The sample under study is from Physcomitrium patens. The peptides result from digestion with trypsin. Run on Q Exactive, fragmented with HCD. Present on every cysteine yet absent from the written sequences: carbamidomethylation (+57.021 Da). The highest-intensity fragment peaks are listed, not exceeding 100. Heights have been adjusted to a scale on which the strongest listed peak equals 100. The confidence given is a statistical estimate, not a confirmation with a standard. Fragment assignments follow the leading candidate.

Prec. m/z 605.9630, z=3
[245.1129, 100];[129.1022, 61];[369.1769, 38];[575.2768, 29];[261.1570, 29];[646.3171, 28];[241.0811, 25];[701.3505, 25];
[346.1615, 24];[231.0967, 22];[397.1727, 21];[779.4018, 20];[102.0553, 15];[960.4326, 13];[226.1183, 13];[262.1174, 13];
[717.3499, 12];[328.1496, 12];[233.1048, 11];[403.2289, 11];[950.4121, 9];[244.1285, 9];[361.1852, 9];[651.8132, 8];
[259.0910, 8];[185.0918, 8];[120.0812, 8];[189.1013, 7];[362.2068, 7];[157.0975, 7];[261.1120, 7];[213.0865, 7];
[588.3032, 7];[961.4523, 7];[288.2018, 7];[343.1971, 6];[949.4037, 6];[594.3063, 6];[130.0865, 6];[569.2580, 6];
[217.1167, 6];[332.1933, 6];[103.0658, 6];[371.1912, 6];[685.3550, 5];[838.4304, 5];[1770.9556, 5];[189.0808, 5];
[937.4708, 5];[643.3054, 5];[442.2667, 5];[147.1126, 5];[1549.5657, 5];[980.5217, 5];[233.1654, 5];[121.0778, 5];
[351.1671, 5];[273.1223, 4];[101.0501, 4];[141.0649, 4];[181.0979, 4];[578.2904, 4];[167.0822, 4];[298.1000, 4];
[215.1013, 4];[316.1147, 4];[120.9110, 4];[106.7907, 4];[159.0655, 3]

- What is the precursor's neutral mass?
  Multiplying (m/z − 1.00728) by 3 gives a neutral mass of 1814.867 Da.

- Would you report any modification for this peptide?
  No modifications to list.

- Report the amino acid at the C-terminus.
  The residue is lysine (K).

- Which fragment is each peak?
  147.1126 y1 | 261.1570 y2 | 332.1933 y3 | 403.2289 y4 | 575.2768 y6 | 646.3171 y7 | 717.3499 y8 | 960.4326 y10 | 594.3063 y12^2+ | 651.8132 y13^2+ | 701.3505 y14^2+ | 779.4018 y16^2+ | 259.0910 b2 | 316.1147 b3 | 129.1022 y1-H2O | 130.0865 y1-NH3 | 244.1285 y2-NH3 | 643.3054 y13-NH3^2+ | 241.0811 b2-H2O | 298.1000 b3-H2O | 397.1727 b4-H2O | 838.4304 b8-H2O | 102.0553 a1 | 231.0967 a2 | 343.1971 int. VDK | 371.1912 int. GVVD | 442.2667 int. VVDK

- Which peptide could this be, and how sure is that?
  1) EEGVVDKVENAAGDAANK	almost certain, 99%

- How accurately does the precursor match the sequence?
  Theory gives m/z 605.9622; the error is then +1.4 ppm.

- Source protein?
  Uncharacterized protein (LOC112279820, A0A2K1KWK7), residues 61 to 78; the same sequence is also encoded elsewhere (other genes: 1).